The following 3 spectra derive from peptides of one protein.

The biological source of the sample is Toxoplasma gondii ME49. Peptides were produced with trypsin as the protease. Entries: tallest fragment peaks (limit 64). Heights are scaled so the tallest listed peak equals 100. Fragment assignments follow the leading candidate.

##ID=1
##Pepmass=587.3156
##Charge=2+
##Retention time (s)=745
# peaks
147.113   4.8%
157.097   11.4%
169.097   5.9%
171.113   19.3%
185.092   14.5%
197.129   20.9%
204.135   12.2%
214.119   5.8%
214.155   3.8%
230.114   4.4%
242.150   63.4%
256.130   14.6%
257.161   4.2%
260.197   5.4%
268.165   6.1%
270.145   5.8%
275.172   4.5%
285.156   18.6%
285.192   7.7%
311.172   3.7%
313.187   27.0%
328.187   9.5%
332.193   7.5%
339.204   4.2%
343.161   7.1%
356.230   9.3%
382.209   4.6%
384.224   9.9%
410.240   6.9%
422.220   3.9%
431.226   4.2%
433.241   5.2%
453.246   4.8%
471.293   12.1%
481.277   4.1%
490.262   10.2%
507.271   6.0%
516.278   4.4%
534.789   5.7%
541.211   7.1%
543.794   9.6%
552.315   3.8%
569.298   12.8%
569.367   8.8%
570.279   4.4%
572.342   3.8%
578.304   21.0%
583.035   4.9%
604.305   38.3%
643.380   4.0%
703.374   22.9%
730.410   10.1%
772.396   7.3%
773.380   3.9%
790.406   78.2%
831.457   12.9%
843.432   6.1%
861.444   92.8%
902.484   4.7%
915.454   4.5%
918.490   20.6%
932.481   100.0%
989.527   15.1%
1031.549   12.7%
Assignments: 147.11: y1 +K | 204.14: y2 +G | 332.19: y3 +Q | 433.24: y4 +T | 490.26: y5 +G | 604.31: y6 +N | 703.37: y7 +V | 790.41: y8 +S | 861.44: y9 +A | 431.23: y9(2+) | 932.48: y10 +A | 1031.55: y11 +V | 516.28: y11(2+) | 242.15: b3 +AAV | 313.19: b4 +A | 384.22: b5 +A | 772.40: y8-H2O | 773.38: y8-NH3 | 843.43: y9-H2O | 422.22: y9-H2O(2+) | 915.45: y10-NH3 | 507.27: y11-H2O(2+) | 453.25: b6-H2O | 552.32: b7-H2O | 214.16: a3 | 285.19: a4 | 356.23: a5 | 578.30: prec-H2O(2+) | 171.11: internal AV | 214.12: internal VN | 230.11: internal TQ
Possible peptides:
* AAVAASVNGTQGK, 99%

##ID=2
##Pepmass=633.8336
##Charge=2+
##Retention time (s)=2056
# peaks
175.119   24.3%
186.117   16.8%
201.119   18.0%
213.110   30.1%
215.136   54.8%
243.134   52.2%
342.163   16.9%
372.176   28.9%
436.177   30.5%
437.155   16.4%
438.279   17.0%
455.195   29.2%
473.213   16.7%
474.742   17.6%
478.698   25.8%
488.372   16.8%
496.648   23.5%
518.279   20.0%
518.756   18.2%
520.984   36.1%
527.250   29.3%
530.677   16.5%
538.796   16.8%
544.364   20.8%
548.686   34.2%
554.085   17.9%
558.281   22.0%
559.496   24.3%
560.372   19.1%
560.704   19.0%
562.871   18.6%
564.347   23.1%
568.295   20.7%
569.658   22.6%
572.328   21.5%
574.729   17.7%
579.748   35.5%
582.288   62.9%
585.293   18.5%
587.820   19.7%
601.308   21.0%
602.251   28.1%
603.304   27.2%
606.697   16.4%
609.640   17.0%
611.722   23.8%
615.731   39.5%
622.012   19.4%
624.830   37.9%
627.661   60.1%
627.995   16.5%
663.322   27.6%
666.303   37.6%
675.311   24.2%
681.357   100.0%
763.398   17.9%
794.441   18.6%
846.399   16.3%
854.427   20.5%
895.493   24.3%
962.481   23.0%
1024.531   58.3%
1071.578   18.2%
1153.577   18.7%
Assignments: 582.29: y5 | 681.36: y6 +V | 794.44: y7 +I | 895.49: y8 +T | 1024.53: y9 +E | 1153.58: y10 +E | 243.13: b2 +LE | 372.18: b3 +E | 568.30: b5-H2O | 215.14: a2 | 624.83: prec-H2O(2+)
Possible peptides:
* LEETIVGQYSK, 99%

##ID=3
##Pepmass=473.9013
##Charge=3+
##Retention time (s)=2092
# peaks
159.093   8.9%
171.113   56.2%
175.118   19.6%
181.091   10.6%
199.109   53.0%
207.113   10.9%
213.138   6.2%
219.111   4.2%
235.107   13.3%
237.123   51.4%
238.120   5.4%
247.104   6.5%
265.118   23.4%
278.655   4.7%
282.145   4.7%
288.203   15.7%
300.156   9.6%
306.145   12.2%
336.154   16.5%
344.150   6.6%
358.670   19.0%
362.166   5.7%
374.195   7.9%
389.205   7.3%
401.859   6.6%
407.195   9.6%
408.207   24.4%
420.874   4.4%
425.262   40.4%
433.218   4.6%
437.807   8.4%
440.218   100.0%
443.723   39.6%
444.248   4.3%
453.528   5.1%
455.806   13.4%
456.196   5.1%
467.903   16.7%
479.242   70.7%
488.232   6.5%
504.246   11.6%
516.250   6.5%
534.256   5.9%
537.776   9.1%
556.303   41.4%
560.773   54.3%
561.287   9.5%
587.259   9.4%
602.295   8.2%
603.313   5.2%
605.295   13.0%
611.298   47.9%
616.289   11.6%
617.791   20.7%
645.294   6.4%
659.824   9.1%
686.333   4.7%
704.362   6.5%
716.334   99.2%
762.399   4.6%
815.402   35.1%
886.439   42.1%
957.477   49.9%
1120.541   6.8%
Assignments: 175.12: y1 +R | 288.20: y2 +I | 425.26: y3 +H | 556.30: y4 +M | 278.66: y4(2+) | 716.33: y5 +C(+57.02) | 358.67: y5(2+) | 815.40: y6 +V | 408.21: y6(2+) | 886.44: y7 +A | 443.72: y7(2+) | 957.48: y8 +A | 479.24: y8(2+) | 1120.54: y9 +Y | 560.77: y9(2+) | 611.30: y10(2+) +T | 659.82: y11(2+) +P | 440.22: y11(3+) | 199.11: b2 +TP | 300.16: b3 +T | 534.26: b5 +YA | 605.30: b6 +A | 704.36: b7 +V | 602.30: y10-H2O(2+) | 282.15: b3-H2O | 516.25: b5-H2O | 171.11: a2 | 467.90: prec-H2O(3+) | 207.11: internal YA-CO | 235.11: internal YA | 237.12: internal TY-CO | 265.12: internal TY | 306.15: internal YAA | 336.15: internal TYA | 407.20: internal TYAA | 504.25: internal PTYAA | 603.31: internal PTYAAV
Possible peptides:
* TPTYAAVC(+57.02)MHIR, 99%

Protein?
Glucose-6-phosphate 1-dehydrogenase (TGME49_294200, A0A125YWK7).

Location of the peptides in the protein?
LEETIVGQYSK (335-345), TPTYAAVCMHIR (366-377), AAVAASVNGTQGK (529-541).

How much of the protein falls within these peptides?
Covered: 36 of 560 residues = 6%.